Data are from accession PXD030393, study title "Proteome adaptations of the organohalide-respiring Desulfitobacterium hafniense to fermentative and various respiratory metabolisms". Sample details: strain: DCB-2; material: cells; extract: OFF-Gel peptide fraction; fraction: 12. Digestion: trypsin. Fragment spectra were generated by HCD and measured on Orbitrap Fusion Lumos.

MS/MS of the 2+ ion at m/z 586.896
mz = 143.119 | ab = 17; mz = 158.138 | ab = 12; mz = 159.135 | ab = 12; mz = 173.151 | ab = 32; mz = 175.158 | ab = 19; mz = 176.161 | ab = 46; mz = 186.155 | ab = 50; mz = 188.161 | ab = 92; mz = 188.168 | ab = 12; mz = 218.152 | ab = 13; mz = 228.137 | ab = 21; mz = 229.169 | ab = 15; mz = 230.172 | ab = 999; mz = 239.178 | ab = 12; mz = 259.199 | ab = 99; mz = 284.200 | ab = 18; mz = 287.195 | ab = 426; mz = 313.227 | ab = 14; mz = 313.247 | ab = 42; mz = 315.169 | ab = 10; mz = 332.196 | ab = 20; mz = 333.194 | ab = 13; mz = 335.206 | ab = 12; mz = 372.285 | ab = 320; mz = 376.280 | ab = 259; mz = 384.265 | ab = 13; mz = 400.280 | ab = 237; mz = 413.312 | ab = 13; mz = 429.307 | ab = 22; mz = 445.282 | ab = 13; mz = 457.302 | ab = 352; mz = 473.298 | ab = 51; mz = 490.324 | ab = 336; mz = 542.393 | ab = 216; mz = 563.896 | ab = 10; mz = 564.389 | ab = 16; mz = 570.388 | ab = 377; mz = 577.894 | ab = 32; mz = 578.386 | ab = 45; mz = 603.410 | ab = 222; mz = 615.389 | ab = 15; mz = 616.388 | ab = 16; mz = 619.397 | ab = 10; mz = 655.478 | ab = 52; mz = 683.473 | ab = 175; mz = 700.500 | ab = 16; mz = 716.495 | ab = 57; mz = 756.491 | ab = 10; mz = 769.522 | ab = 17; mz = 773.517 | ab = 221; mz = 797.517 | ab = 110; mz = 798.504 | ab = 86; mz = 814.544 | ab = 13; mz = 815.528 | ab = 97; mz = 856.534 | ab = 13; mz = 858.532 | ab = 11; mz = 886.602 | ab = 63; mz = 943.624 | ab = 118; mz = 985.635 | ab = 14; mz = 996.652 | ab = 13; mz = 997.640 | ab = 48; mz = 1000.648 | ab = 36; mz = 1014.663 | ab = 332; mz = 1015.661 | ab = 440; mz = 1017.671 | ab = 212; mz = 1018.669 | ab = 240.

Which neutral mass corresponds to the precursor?
Subtract 1.00728 from the m/z and multiply the result by 2: 1171.777 Da.

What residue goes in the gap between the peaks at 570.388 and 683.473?
Spacing 113.085 -> leucine or isoleucine (L/I), residue mass 113.084.

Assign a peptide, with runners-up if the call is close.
{"[+229.1629]-GIGLLNK[+229.1629]": "very strong"}

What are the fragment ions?
230.172 is intact tag | 287.195 is b1+ | 570.388 is b4+ | 457.302 is b3+ | 490.324 is y2+ | 372.285 is a2+ | 376.280 is y1+ | 400.280 is b2+ | 603.410 is y3+ | 773.517 is y5+ | 542.393 is a4+ | 683.473 is b5+ | 797.517 is b6+ | 259.199 is a1+ | 886.602 is y6+ | 716.495 is y4+ | 655.478 is a5+ | 473.298 is y2-NH3+ | 578.386 is parent-NH3++ | 577.894 is parent-H2O++ | 429.307 is a3+ | 228.137 is int LN | 284.200 is int IGL | 769.522 is a6+ | 756.491 is y5-NH3+

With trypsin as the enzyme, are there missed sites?
No site was missed.

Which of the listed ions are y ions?
y1, y2, y3, y4, y5 and y6.

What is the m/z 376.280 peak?
The identity of the m/z 376.280 peak is y1+: the last residue (K), charge 1+.